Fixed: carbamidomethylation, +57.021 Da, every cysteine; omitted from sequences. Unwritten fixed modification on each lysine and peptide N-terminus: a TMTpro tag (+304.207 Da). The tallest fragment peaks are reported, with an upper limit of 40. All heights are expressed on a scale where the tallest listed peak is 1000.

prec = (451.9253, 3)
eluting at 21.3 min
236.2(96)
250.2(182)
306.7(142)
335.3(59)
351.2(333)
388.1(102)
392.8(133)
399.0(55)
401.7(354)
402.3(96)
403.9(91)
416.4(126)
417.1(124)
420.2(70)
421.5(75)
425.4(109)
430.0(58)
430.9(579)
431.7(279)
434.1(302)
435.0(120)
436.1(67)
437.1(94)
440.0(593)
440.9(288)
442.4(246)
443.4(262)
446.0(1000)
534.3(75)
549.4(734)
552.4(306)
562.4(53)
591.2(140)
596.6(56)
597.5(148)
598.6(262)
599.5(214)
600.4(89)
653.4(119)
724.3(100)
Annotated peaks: 335.3 (b4-H2O 2+) | 392.8 (b5-H2O 2+) | 401.7 (b5 2+) | 442.4 (b1) | 443.4 (b6-H2O 2+) | 446.0 (prec-H2O 3+) | 534.3 (y2-H2O) | 552.4 (y2) | 724.3 (y4)
Candidate: HSTGDTK - more likely than not, 80%

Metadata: The biological source of the sample is Homo sapiens. Sample details: strain: HEK293; material: streptavidin pulldown of cell lysate; extract: biotinylated proteins (BASU proximity labelling, streptavidin enrichment); mixed conditions: ZIKV sfRNA-BoxB or control RNA motif, Zika virus or mock infection. Protease: trypsin. The fragmentation method was CID, and the measurements were made on Q Exactive HF. The fragment scans are low resolution (about ±0.5 m/z).